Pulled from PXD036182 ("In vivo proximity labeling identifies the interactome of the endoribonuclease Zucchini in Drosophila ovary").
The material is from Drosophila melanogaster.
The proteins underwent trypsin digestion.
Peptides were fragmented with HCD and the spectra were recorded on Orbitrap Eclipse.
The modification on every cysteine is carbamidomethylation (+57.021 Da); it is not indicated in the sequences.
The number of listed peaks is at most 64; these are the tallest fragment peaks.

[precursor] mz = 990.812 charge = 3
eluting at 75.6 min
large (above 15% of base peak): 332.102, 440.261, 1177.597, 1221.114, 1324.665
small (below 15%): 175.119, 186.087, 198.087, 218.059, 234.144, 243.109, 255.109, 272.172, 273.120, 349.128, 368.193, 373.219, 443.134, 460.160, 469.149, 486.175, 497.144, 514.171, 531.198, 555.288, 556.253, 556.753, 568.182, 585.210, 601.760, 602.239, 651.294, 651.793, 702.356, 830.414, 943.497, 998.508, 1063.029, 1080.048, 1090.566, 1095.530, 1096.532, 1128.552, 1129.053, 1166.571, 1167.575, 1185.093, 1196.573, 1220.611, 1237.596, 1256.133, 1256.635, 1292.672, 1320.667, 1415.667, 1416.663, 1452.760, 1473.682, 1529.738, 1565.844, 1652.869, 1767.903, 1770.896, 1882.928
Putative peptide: CGNQAALMELDDSLKFSFLQFDPAPR - 99%
Intensity explained: 71% | Bond coverage: 23 of 25 | Protein: Serine/threonine-protein phosphatase PP2A (mts, P23696) | Position in protein: 269-294 | Species: Drosophila melanogaster | Order not shown by the fragments: C1-G2, P23-A24
Fragment ions: 175.119 -> y1+, 218.059 -> b2+, 243.109 -> int(NQ), 272.172 -> y2+, 332.102 -> b3+, 440.261 -> y4+, 443.134 -> b4-NH3+, 460.160 -> b4+, 514.171 -> b5-NH3+, 531.198 -> b5+, 555.288 -> y5+, 585.210 -> b6-NH3+, 602.239 -> b6+, 702.356 -> y6+, 830.414 -> y7+, 943.497 -> y8+, 998.508 -> y17++, 1063.029 -> y18++, 1090.566 -> y9+, 1128.552 -> y19++, 1129.053 -> y19++ iso1, 1177.597 -> y10+, 1185.093 -> y20++, 1220.611 -> y21++, 1221.114 -> y21++ iso1, 1256.133 -> y22++, 1256.635 -> y22++ iso1, 1324.665 -> y11+, 1452.760 -> y12+, 1565.844 -> y13+, 1652.869 -> y14+, 1767.903 -> y15+, 1882.928 -> y16+